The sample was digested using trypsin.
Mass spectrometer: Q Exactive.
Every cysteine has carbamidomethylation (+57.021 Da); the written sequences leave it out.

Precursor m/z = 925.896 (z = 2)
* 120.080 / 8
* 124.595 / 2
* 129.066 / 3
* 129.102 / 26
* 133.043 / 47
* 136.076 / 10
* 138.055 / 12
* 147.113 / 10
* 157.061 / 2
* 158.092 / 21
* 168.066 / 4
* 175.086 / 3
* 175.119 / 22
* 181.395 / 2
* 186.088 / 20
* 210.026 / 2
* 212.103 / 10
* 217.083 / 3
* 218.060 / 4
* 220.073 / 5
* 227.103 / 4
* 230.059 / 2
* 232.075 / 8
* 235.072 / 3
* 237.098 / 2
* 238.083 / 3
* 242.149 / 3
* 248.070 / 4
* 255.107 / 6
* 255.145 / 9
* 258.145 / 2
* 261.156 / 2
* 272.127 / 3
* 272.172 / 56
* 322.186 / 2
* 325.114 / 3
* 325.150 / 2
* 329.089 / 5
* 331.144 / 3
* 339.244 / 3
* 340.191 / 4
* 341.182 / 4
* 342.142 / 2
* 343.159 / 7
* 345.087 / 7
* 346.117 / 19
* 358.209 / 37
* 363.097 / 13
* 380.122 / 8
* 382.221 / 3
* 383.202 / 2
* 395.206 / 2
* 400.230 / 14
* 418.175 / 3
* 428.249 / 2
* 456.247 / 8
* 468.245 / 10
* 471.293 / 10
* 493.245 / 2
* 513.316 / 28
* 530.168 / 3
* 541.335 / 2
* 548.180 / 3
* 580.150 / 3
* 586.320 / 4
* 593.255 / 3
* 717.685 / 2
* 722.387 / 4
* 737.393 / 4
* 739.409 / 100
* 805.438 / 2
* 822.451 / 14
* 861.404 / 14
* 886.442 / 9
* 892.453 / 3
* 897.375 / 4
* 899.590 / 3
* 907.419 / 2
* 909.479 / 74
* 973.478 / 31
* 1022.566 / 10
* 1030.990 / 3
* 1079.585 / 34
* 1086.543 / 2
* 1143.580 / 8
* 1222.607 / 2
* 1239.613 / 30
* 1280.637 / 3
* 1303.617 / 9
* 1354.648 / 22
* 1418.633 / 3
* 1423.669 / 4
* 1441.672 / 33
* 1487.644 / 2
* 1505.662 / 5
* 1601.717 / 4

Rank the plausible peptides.
1. NACSDCGISM[Oxidation]PELQPR, probability 99%

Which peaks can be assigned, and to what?
133.04: imm(C(cam)); 158.09: a(2)+; 175.12: y(1)+; 186.09: b(2)+; 255.15: y(2)-NH3+; 258.15: GIS internal; 272.17: y(2)+; 329.09: b(3)-NH3+; 331.14: CGI internal; 345.09: CSD-H2O internal; 346.12: b(3)+; 363.10: CSD internal; 382.22: y(3)-H2O+; 383.20: y(3)-NH3+; 400.23: y(3)+; 418.18: CGIS internal; 468.25: PELQ internal; 513.32: y(4)+; 530.17: b(5)-H2O+; 548.18: b(5)+; 722.39: y(6)-NH3+; 739.41: y(6)+; 822.45: y(7)-CH4SO+; 886.44: y(7)+; 909.48: y(8)-CH4SO+; 973.48: y(8)+; 1022.57: y(9)-CH4SO+; 1079.59: y(10)-CH4SO+; 1086.54: y(9)+; 1143.58: y(10)+; 1239.61: y(11)-CH4SO+; 1303.62: y(11)+; 1354.65: y(12)-CH4SO+; 1418.63: y(12)+; 1441.67: y(13)-CH4SO+; 1487.64: y(13)-H2O+; 1505.66: y(13)+